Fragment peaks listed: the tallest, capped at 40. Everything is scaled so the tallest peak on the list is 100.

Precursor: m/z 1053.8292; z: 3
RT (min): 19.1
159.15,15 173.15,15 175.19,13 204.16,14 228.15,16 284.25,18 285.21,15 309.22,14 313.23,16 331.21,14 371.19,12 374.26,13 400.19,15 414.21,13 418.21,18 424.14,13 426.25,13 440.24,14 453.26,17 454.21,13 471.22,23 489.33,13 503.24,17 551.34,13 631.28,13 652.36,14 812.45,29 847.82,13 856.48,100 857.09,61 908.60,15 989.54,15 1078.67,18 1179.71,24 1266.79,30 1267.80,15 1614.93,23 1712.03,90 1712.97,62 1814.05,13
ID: GDGTSAQSAETSIAATPPNHSTGIQQTSSTTR
Conf.: probable
PTMs: none
Precursor mass error: -1.7 ppm
Share of listed intensity explained: 61%
Cleavages seen: 14 of 31
Protein: Nucleoporin SEH1 isoform X1 (413365, A0A7M7R6L2)
Residues: 319-350
Protein's organism: Apis mellifera
Residues whose order the peaks leave open: G1-D2, G3-T4, S8-T16, P18-H20, G23-I24, S28-T31
Peak identities: 173.15 is b2, 175.19 is y1, 309.22 is b7^2, 313.23 is b4-H2O, 331.21 is b4, 400.19 is b5-H2O, 418.21 is b5, 471.22 is b6-H2O, 489.33 is b6, 551.34 is y5, 652.36 is y6, 856.48 is y16^2, 908.60 is y8, 1078.67 is y10, 1179.71 is y11, 1266.79 is y12, 1267.80 is y12 M+1, 1614.93 is y15, 1712.03 is y16, 1712.97 is y16 M+1

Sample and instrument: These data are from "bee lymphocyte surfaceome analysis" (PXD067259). The sample derives from Apis mellifera. The peptides come from proteins digested with trypsin. These are HCD spectra acquired on Orbitrap Exploris 240. Fragment tolerance: 0.5 m/z.